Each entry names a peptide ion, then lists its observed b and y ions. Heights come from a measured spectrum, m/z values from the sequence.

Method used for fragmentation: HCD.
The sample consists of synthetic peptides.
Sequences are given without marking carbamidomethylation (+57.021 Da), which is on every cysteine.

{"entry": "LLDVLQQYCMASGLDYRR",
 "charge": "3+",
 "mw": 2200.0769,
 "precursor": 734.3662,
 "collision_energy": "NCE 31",
 "ions": [[175.119,8,"y1"],[227.175,15,"b2"],[342.202,22,"b3"],[441.271,4,"b4"],[469.246,1,"y8(2+)"],[494.283,13,"y3"],[614.782,2,"y10(2+)"],[696.313,13,"y11(2+)"],[760.343,19,"y12(2+)"],[824.372,41,"y13(2+)"],[880.914,53,"y14(2+)"],[930.448,26,"y15(2+)"],[987.962,100,"y16(2+)"],[1044.504,13,"y17(2+)"]]}

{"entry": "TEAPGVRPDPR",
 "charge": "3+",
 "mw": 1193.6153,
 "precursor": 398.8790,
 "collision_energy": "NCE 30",
 "ions": [[175.119,5,"y1"],[231.098,24,"b2"],[272.172,100,"y2"],[302.135,4,"b3"],[398.725,1,"y7(2+)"],[399.187,2,"b4"],[447.251,3,"y8(2+)"],[462.233,1,"b9(2+)"],[482.770,5,"y9(2+)"],[484.251,1,"y4"],[547.291,2,"y10(2+)"]]}

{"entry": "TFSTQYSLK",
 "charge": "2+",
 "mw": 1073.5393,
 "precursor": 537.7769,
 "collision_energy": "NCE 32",
 "ions": [[147.113,13,"y1"],[249.123,37,"b2"],[260.197,6,"y2"],[319.679,1,"y5(2+)"],[336.155,4,"b3"],[347.229,18,"y3"],[370.203,1,"y6(2+)"],[413.719,1,"y7(2+)"],[437.203,1,"b4"],[487.253,1,"y8(2+)"],[510.292,17,"y4"],[638.351,8,"y5"],[728.325,1,"b6"],[739.398,15,"y6"],[826.430,100,"y7"],[973.499,5,"y8"]]}

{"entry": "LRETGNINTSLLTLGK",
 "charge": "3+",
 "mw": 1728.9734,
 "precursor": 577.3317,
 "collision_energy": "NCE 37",
 "ions": [[147.113,10,"y1"],[204.134,23,"y2"],[270.192,3,"b2"],[279.156,1,"b5(2+)"],[317.218,17,"y3"],[336.177,3,"b6(2+)"],[392.719,3,"b7(2+)"],[399.235,1,"b3"],[418.266,24,"y4"],[500.283,5,"b4"],[531.350,20,"y5"],[557.304,13,"b5"],[644.434,12,"y6"],[671.347,100,"b6"],[731.466,15,"y7"],[784.431,17,"b7"],[832.514,11,"y8"],[898.474,11,"b8"],[946.557,5,"y9"],[1086.554,1,"b10"],[1199.638,1,"b11"]]}

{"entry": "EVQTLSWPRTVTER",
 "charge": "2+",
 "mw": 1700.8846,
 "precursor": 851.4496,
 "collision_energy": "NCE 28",
 "ions": [[175.119,84,"y1"],[229.118,14,"b2"],[357.177,13,"b3"],[458.225,17,"b4"],[605.325,13,"y5"],[673.365,11,"y11(2+)"],[786.928,100,"y13(2+)"],[844.420,19,"b7"],[1398.738,10,"b12"],[1527.780,59,"b13"]]}